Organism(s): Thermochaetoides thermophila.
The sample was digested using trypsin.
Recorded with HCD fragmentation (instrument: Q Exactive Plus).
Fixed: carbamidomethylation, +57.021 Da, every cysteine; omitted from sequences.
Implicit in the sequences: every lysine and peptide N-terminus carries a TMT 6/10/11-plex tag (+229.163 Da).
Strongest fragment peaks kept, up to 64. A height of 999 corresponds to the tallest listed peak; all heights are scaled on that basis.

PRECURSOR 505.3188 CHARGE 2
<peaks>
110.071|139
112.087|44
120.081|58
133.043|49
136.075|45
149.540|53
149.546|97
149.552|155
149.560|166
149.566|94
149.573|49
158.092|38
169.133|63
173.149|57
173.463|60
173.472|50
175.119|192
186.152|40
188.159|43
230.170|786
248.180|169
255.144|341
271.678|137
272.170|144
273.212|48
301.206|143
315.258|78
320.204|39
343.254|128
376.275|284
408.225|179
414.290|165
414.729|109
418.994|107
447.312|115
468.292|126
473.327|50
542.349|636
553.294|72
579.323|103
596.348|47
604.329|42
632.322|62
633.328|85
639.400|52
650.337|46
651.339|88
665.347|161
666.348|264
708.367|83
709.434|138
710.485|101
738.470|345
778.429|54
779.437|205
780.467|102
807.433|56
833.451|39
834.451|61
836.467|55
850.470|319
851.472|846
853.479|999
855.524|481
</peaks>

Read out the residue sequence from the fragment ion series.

Precursor at m/z 505.3188 and 2+, hence neutral mass 1008.623 Da.

y ladder, read from the C-terminal end, beginning with water plus a proton (19.018):
y1 175.119: +156.101 = R
y2 272.170: +97.051 = P
y4 468.292: +196.122 = a gap that may be P + V (this step gives no order)
y5 596.348: +128.056 = Q
y6 709.434: +113.086 = L/I
Remainder from the last y ion to MH+: 300.20 = A with the terminal +229.16

Beginning at a proton (1.007), read the b ions from the N-terminus:
b1 301.206: +300.199 = A with the terminal +229.16
b2 414.290: +113.084 = L/I
b3 542.349: +128.059 = Q
b4 639.400: +97.051 = P
b5 738.470: +99.070 = V
Beyond the last b ion, up to the whole peptide (MH+, less water): 253.15 = a gap that may be P + R (this step gives no order)

The matching sequence is ALQPVPR, which has a calculated mass of 1008.628 Da. The mass differences alone cannot distinguish L from I.

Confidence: secure
What each peak is: 112.087 -> R-17 immonium | 158.092 -> y1-17 | 175.119 -> y1 | 230.170 -> whole tag | 255.144 -> y2-17 | 272.170 -> y2 | 273.212 -> a1 | 301.206 -> b1 | 414.290 -> b2 | 468.292 -> y4 | 542.349 -> b3 | 579.323 -> y5-17 | 596.348 -> y5 | 639.400 -> b4 | 709.434 -> y6 | 738.470 -> b5